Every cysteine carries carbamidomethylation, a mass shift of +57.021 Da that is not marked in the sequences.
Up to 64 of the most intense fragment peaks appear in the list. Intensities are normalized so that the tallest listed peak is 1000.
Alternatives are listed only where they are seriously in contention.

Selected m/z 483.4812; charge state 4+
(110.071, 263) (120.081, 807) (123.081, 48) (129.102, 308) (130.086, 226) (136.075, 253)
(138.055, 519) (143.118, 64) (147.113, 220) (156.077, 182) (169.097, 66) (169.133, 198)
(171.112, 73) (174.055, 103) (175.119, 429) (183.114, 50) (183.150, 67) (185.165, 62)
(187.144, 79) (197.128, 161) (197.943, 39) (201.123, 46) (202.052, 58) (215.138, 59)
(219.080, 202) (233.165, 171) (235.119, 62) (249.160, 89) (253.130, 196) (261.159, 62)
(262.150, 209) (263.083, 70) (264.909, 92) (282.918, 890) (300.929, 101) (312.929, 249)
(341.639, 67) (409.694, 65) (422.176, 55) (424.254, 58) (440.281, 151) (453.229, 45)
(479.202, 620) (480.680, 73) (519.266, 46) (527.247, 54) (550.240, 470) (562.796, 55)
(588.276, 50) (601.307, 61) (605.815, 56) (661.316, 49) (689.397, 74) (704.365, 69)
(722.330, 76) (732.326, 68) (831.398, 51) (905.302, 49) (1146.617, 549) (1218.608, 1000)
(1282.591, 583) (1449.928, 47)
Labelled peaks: 175.119 (y1 +R), 262.150 (y2 +S), 422.176 (y3 +C), 479.202 (y4 +G), 550.240 (y5 +A), 480.680 (y9^2+), 722.330 (y14^2+), 219.080 (b2 +AM[Oxidation]), 1282.591 (b13), 424.254 (b5-CH4SO), 1218.608 (b13-CH4SO)
Best candidate: AM[Oxidation]LGVLSALVSADVAGCSR with a calcium ion in place of two protons (+37.947 Da); the site is not settled
Match probability: 0.90
Lower-ranked matches: -

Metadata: Species in the dataset: Spodoptera frugiperda and Trichoplusia ni. Sample conditions: strain: Sf21; material: cells; extract: tryptic peptides, high pH reversed-phase prefractionated; method: MaxQuant Andromeda peak list, HCD FTMS. The sample was digested using trypsin. The software merged each recognised isotope cluster into one peak at charge 1.